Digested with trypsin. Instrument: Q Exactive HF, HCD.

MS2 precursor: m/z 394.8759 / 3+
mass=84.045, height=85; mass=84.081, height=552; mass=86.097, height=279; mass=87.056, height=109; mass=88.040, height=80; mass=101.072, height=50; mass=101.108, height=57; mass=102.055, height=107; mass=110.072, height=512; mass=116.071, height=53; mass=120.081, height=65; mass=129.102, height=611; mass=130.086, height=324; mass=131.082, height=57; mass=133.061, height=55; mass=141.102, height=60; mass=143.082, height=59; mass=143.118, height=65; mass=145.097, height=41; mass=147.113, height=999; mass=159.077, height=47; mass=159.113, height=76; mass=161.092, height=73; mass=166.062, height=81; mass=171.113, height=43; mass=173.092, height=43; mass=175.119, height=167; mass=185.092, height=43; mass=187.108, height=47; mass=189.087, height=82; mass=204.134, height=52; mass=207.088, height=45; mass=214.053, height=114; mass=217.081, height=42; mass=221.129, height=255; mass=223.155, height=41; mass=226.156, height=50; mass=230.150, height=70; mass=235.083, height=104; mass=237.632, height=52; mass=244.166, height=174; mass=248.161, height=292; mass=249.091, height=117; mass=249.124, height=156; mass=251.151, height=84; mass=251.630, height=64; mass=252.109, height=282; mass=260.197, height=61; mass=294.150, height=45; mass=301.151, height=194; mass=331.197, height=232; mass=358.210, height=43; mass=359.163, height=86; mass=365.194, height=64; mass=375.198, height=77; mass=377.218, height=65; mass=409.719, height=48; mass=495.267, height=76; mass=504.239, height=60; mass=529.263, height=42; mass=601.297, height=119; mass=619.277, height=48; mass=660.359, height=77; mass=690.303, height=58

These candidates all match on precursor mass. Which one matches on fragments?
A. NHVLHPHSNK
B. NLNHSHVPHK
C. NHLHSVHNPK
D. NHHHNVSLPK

Pick C, NHLHSVHNPK. Number of matched b and y ions: 3 for A, 1 for B, 8 for C and 3 for D.

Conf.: secure, 99%
Ions assigned:
| m/z | ion |
|---|---|
| 147.113 | y1 |
| 129.102 | y1-H2O |
| 84.081 | imm. K-NH3 |
| 110.072 | imm. H |
| 130.086 | y1-NH3 |
| 252.109 | b2 |
| 86.097 | imm. L/I |
| 244.166 | y2 |
| 87.056 | a1 |
| 235.083 | b2-NH3 |
| 495.267 | y4 |
| 251.630 | b4++ |
| 365.194 | b3 |
| 101.108 | imm. K |
| 226.156 | y2-H2O |
| 409.719 | y7++ |
| 358.210 | y3 |